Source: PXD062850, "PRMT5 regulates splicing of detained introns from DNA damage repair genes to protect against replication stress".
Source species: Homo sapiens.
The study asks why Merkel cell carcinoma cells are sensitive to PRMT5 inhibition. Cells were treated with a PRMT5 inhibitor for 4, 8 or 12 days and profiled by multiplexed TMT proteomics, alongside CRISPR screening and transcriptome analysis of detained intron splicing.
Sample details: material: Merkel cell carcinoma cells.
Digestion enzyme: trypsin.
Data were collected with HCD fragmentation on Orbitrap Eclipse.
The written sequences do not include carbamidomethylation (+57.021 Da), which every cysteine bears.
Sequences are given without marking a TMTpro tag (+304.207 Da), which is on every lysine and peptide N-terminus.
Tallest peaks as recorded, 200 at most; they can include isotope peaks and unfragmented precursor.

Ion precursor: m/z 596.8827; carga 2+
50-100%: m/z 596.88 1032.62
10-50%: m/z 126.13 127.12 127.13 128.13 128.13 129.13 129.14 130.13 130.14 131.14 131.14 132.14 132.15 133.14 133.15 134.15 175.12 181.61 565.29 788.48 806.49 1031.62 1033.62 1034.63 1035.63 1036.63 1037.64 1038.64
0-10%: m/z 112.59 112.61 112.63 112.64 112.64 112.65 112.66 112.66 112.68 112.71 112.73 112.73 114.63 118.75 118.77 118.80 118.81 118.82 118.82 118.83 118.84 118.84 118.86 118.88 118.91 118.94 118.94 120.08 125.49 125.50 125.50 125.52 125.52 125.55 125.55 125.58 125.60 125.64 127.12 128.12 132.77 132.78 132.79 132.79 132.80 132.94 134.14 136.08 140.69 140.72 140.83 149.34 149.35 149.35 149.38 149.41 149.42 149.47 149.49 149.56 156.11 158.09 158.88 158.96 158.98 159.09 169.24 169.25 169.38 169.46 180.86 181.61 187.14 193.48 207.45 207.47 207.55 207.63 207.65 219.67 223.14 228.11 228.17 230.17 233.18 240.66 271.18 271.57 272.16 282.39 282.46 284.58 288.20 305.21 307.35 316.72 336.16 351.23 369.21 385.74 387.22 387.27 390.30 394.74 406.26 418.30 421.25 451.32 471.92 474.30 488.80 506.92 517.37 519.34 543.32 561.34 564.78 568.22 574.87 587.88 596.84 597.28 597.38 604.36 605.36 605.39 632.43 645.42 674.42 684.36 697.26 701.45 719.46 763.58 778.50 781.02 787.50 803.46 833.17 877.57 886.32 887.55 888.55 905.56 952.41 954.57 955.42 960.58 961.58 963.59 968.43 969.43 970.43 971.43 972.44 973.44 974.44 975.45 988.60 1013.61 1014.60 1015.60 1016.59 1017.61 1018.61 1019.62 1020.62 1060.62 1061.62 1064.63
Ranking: {"TLLSSVIR": 0.99}
PTMs: only the fixed ones | Elemental formula: C47[13C]7H98N12[15N]2O15 | Calculated monoisotopic mass: 1191.7512 Da | Precursor error: -0.3 ppm | Bond coverage: 7 of 7 | Species: Homo sapiens | Order not fixed by the main ion series: none
What each peak is: y1 175.12; y2 288.20; y3 387.27; y4 474.30; y5 561.34; y6 674.42; y7 787.50; b1 406.26; b2 519.34; b3 632.43; b4 719.46; b5 806.49; b6 905.56; y1-17 158.09; y2-17 271.18; y5-18 543.32; y7-17^2+ 385.74; b4-18 701.45; b5-18 788.48; b6-18 887.55; a5 778.50; a6 877.57; p-18^2+ 587.88; p^2+ 596.88; LSSV internal 387.22; tag ion 305.21; reporter 126.13; reporter 127.12; reporter 127.12; reporter 127.13; reporter 128.12; reporter 128.13; reporter 128.13; reporter 129.13; reporter 129.14; reporter 130.13; reporter 130.14; reporter 131.14; reporter 131.14; reporter 132.14; reporter 132.15; reporter 133.14; reporter 133.15; reporter 134.14; reporter 134.15; p^2+ iso1 597.38; b6-18 iso1 888.55